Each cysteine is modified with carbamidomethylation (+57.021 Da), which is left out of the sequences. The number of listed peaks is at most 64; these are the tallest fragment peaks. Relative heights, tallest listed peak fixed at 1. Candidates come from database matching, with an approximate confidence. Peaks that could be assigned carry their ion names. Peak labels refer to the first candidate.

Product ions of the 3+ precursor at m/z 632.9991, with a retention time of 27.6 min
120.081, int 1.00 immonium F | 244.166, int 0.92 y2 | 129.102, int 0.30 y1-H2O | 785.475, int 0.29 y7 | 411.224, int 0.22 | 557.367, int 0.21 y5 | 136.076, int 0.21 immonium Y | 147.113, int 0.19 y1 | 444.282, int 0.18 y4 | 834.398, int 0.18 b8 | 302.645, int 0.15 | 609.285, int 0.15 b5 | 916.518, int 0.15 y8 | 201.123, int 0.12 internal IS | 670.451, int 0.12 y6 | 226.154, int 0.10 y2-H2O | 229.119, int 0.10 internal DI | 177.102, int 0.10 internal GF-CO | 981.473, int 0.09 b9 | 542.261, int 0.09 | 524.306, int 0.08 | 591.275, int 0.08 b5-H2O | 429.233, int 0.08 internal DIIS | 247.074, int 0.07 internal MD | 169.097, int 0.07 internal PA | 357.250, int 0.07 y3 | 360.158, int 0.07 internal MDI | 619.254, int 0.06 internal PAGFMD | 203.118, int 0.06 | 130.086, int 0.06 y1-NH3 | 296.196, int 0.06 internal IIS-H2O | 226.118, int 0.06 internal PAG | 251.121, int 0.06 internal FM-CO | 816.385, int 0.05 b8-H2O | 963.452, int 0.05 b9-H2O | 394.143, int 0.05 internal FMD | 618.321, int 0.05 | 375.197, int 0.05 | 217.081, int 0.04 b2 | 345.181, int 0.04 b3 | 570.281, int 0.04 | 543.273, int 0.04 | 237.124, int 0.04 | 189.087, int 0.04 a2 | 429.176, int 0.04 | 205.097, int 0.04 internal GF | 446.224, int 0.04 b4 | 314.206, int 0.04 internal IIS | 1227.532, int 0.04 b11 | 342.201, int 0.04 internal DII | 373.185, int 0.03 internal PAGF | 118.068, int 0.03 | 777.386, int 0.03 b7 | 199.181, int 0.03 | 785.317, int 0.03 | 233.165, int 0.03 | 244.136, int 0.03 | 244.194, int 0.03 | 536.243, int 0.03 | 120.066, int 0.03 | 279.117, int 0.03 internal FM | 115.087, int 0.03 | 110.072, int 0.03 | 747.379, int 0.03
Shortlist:
  TDKTYPAGFMDIISIPK [99%]
Mods: none
Chemical formula: C87H137N19O26S
Precursor mass error: +2.7 ppm
Explained intensity: 83%
Backbone bonds with an ion: 14 of 16
Protein match: 40S ribosomal protein S4 (LOC100846406, I1HLR2)
Position in protein: 78-94
Measured neutral mass: 1895.975 Da
Residues whose order the peaks leave open: T1-D2, P6-A7

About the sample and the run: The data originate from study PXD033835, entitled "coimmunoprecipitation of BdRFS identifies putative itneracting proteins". The sample derives from Brachypodium distachyon. Recorded for this sample: material: leaf; health: healthy; extract: co-immunoprecipitation eluate, in-gel trypsin digest. The protease used was trypsin. The spectra come from Q Exactive HF, and fragmentation was by HCD.